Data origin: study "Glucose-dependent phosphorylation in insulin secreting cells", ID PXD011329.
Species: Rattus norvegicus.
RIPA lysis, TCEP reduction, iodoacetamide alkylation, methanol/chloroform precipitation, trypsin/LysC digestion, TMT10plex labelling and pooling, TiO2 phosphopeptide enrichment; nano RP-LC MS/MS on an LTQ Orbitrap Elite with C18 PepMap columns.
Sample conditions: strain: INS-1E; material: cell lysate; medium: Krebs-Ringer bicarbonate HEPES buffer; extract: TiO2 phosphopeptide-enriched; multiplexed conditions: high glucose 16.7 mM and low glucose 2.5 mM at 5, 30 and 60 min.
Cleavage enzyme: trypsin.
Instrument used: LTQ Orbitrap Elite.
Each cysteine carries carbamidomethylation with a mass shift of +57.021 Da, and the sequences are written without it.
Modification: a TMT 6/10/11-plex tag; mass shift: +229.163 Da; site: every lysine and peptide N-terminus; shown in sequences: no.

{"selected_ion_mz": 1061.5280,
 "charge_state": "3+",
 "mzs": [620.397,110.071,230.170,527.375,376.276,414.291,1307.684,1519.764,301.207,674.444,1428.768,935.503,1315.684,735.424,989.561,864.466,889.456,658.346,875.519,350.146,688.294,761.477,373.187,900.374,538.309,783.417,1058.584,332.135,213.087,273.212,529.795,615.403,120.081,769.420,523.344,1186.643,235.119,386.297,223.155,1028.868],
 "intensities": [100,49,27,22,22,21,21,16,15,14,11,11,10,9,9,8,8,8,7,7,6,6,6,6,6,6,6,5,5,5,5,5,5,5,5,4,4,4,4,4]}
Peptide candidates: {"ALLFSNNS[Phospho]QELHPDPFQAEDPFK": "99%"}
Modified residues: phosphorylation on S8
Chemical formula: C136[13C]8H215N32[15N]2O45P
Calculated mass: 3181.5527 Da
Cleavages seen: 15 of 22
From protein: Epidermal growth factor receptor substrate 15-like 1 (Eps15l1, A0A8I6A726)
Location: 605-627
Protein's organism: Rattus norvegicus
Order taken from the database: S8-H12, P13-D14, P15-Q17
Assignments: imm(H) = 110.071, imm(F) = 120.081, internal PD = 213.087, intact tag = 230.170, internal HP = 235.119, a1 = 273.212, b1 = 301.207, internal HPD = 350.146, internal PFQ = 373.187, y1 = 376.276, a2 = 386.297, b2 = 414.291, y2 = 523.344, b3 = 527.375, y3 = 620.397, b4 = 674.444, internal PFQAED = 688.294, y4 = 735.424, b5 = 761.477, b12-98(2+) = 783.417, y5 = 864.466, b6 = 875.519, b14-98(2+) = 889.456, y6 = 935.503, b7 = 989.561, p-98(3+) = 1028.868, b8-98 = 1058.584, b9-98 = 1186.643, y9 = 1307.684, b10-98 = 1315.684, b11-98 = 1428.768, y11 = 1519.764